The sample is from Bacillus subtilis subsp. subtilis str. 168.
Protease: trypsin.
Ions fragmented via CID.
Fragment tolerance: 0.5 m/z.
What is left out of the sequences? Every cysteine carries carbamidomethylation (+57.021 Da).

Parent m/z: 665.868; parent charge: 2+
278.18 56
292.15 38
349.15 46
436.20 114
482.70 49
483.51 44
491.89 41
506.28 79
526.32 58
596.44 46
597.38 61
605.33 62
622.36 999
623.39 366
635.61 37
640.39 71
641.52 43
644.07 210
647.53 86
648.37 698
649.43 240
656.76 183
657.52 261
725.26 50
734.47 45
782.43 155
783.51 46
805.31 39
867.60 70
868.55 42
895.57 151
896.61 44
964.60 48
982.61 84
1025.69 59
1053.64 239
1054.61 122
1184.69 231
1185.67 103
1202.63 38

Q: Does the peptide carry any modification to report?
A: Modifications to report: none.

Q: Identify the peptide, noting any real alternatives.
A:
1. RQLQAAGGISAMK: 0.99

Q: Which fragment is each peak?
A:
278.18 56 y2
292.15 38 ?
349.15 46 y3
436.20 114 y4
482.70 49 ?
483.51 44 ?
491.89 41 b10^2
506.28 79 ?
526.32 58 b4
596.44 46 ?
597.38 61 b5
605.33 62 ?
622.36 999 ?
623.39 366 ?
635.61 37 ?
640.39 71 a6
641.52 43 ?
644.07 210 ?
647.53 86 ?
648.37 698 ?
649.43 240 ?
656.76 183 prec-H2O^2
657.52 261 ?
725.26 50 ?
734.47 45 y8
782.43 155 b8
783.51 46 b8 M+1
805.31 39 y9
867.60 70 a9
868.55 42 ?
895.57 151 b9
896.61 44 b9 M+1
964.60 48 b10-H2O
982.61 84 b10
1025.69 59 a11
1053.64 239 b11
1054.61 122 b11 M+1
1184.69 231 b12
1185.67 103 b12 M+1
1202.63 38 ?

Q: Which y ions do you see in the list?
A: y2, y3, y4, y8 and y9.

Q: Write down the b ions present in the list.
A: b4, b5, b8, b9, b10, b11 and b12.

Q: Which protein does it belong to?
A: Cell division protein FtsZ (ftsZ, P17865), residues 143 to 155.

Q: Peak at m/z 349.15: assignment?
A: Assignment for m/z 349.15: y3, i.e. the last 3 residues (AMK), charge 1+.